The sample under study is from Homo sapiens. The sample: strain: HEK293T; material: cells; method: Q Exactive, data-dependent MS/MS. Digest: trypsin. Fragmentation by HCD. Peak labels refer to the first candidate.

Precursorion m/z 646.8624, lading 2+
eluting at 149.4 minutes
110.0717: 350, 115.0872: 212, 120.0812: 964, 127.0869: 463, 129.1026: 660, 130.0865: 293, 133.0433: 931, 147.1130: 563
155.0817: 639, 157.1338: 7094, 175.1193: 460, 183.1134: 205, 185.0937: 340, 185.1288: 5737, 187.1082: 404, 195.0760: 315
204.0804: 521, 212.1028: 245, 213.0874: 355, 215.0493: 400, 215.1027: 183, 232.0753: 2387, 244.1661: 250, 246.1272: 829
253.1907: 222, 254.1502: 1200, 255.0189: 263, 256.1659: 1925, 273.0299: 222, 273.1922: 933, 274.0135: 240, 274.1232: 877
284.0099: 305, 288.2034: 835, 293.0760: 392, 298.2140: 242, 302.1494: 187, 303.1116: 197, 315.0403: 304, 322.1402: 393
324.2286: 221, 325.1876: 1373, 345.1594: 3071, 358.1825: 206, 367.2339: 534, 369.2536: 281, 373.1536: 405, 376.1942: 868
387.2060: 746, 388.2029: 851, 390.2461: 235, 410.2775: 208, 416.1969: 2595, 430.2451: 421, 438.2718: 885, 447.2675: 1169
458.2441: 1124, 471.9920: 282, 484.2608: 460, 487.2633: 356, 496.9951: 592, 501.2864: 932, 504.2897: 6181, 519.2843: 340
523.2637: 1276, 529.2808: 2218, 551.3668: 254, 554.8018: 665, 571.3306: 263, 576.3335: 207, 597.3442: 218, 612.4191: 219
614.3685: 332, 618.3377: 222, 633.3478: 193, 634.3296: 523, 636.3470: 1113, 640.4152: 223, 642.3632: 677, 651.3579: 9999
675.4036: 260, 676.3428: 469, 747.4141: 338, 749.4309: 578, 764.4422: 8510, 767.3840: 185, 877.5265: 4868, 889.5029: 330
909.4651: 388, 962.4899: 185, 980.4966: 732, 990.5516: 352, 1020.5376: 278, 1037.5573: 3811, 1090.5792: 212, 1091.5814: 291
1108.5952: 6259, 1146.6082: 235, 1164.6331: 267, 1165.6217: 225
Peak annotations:
y1: 147.1130
y3: 390.2461
y4: 447.2675
y5: 504.2897
y6: 651.3579
y7: 764.4422
y8: 877.5265
y9: 1037.5573
y9++: 519.2843
y10: 1108.5952
y10++: 554.8018
b2: 185.1288
b3: 256.1659
b4: 416.1969
b5: 529.2808
b6: 642.3632
b11: 1146.6082
y1-H2O: 129.1026
y1-NH3: 130.0865
y4-NH3: 430.2451
y5-NH3: 487.2633
y6-H2O: 633.3478
y6-NH3: 634.3296
y7-NH3: 747.4141
y9-NH3: 1020.5376
y10-H2O: 1090.5792
a2: 157.1338
a4: 388.2029
a5: 501.2864
a6: 614.3685
int. AC(+57.02)-CO: 204.0804
int. AC(+57.02): 232.0753
int. C(+57.02)L-CO: 246.1272
int. C(+57.02)L: 274.1232
int. IAC(+57.02): 345.1594
int. GGSR: 358.1825
int. C(+57.02)LL: 387.2060
int. IAC(+57.02)L: 458.2441
immonium F: 120.0812
immonium C(cam): 133.0433
ID: AIAC(+57.02)LLFGGSRK
Confidence: 99%
Mods: carbamidomethylation on C4
Chemical formula: C57H97N17O15S
Monoisotopic mass: 1291.7071 Da
Precursor mass error: +2.5 ppm
Intensity explained: 76%
Backbone bonds with an ion: 9 of 11
Source protein: DNA replication licensing factor MCM5 (MCM5, P33992)
Protein positions: 352-363
Measured neutral mass: 1291.710 Da
Residues the ladder does not order: A1-I2, S10-R11